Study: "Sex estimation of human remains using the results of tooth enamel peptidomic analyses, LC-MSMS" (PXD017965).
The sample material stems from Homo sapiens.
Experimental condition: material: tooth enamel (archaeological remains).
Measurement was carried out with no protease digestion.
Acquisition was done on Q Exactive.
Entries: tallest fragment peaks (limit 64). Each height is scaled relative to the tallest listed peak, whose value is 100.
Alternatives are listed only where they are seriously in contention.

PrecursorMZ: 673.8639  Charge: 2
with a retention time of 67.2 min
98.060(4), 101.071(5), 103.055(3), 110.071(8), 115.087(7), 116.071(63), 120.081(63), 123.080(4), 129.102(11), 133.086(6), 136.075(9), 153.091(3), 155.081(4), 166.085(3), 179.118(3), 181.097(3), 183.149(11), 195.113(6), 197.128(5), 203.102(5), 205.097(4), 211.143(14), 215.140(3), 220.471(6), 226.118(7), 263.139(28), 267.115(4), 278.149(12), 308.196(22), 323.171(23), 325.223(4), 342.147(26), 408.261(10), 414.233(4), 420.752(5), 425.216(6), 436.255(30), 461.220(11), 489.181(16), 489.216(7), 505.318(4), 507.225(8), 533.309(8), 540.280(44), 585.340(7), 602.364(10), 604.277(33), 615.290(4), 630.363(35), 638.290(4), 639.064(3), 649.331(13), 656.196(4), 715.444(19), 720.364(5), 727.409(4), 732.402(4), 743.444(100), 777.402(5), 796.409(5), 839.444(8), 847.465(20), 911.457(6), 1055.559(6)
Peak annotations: 98.060 (y1-H2O); 101.071 (imm. Q); 116.071 (y1); 120.081 (imm. F); 183.149 (a2); 195.113 (int. PP); 211.143 (b2); 226.118 (int. PQ); 263.139 (y2); 308.196 (b3); 323.171 (int. PPQ); 342.147 (int. PPM[+15.9949]); 408.261 (a4); 436.255 (b4); 489.216 (y4-H2O); 507.225 (y4); 533.309 (b5); 540.280 (y5-CH4SO); 602.364 (a6); 604.277 (y5); 630.363 (b6); 715.444 (a7); 743.444 (b7); 847.465 (y8-CH4SO); 911.457 (y8)
Peptide matches: {"LPPQPPLPPM[+15.9949]FP": "99%"}
Formula: C66H99N13O15S
Source protein: Amelogenin, X isoform (AMELX, Q99217)
Position in protein: 152-163
Observed mass: 1345.713 Da
Order not shown by the fragments: L1-P2, P9-M10